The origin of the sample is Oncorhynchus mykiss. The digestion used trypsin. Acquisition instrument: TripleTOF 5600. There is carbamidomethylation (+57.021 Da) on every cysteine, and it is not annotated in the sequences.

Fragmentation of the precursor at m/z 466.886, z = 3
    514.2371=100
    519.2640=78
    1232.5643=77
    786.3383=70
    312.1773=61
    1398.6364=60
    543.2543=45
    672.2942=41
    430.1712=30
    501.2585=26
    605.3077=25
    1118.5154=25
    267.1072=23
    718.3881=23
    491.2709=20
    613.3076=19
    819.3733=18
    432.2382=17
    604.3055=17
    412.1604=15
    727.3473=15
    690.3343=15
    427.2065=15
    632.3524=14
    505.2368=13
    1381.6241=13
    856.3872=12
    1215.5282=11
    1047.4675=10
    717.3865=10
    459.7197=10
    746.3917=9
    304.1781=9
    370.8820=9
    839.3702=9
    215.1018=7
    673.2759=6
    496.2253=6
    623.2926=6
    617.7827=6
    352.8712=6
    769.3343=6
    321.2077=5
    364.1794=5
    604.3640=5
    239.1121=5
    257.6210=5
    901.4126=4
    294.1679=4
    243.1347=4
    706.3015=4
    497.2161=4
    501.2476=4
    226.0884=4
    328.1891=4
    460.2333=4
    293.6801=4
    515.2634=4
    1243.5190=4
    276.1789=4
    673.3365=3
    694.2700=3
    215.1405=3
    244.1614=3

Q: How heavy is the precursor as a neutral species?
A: It is 1397.636 Da, since (m/z − 1.00728) × 3 gives that value.

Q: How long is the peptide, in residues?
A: 11 residues in total.

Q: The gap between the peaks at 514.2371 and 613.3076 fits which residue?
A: Measured gap 99.0705 versus residue mass 99.0684: a match to valine (V).

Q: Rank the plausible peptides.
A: HEYIENVSDHR 0.99

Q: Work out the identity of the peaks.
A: 215.1405 int. IE-CO, 239.1121 a2, 243.1347 int. IE, 257.6210 y4²⁺, 267.1072 b2, 294.1679 y2-H2O, 312.1773 y2, 364.1794 y6²⁺, 412.1604 b3-H2O, 427.2065 y3, 430.1712 b3, 496.2253 y4-H2O, 497.2161 y4-NH3, 514.2371 y4, 515.2634 a4, 543.2543 b4, 613.3076 y5, 672.2942 b5, 727.3473 y6, 786.3383 b6, 839.3702 y7-NH3, 856.3872 y7, 1398.6364 precursor

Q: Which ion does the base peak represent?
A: At m/z 514.2371: y4, corresponding to the last 4 residues (SDHR), charge 1+.

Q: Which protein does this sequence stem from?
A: Trimethyllysine dioxygenase, mitochondrial (A0A8C7RH83), residues 327 to 337 (shared; other genes: 1).

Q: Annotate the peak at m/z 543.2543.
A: m/z 543.2543 is due to b4, that is, the first 4 residues (HEYI), charge 1+.

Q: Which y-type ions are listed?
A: y2, y3, y4, y5, y6 and y7.